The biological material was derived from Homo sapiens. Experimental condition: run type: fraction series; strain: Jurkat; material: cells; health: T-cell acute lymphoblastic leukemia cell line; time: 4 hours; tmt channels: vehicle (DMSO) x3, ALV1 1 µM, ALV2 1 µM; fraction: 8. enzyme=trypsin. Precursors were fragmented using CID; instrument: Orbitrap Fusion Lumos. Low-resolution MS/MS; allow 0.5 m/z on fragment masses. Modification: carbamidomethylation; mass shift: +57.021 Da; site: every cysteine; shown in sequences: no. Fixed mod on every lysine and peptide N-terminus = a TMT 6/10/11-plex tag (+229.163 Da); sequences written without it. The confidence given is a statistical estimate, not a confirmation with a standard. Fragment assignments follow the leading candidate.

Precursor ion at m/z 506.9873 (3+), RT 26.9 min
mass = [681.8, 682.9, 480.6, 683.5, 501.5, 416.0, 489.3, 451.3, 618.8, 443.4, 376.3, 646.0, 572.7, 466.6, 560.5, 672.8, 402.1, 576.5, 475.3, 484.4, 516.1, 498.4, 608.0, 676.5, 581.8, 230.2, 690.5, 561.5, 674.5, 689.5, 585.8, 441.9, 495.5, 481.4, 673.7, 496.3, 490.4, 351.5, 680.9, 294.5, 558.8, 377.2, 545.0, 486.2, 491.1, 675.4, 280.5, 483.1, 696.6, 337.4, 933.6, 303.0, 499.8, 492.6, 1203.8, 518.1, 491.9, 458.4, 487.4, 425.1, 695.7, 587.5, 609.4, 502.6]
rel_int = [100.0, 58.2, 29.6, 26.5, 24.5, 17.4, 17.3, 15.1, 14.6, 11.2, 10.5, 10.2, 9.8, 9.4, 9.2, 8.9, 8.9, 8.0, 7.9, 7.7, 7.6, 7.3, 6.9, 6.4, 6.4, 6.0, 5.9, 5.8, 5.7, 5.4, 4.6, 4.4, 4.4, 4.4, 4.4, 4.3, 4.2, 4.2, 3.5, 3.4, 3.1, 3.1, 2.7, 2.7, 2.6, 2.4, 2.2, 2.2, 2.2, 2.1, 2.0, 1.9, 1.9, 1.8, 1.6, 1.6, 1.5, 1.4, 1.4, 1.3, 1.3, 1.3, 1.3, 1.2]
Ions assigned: y1 376.3 | y1 isotope 377.2 | b3^2+ 416.0 | y6^2+ 466.6 | b4^2+ 480.6 | y2 489.3 | y2 isotope 490.4 | y3 560.5 | b6^2+ 572.7 | b2-H2O 683.5 | y4 689.5
Proposed peptides:
  KNEEALK [likely, 75%]
  KENEALK [unlikely, 25%]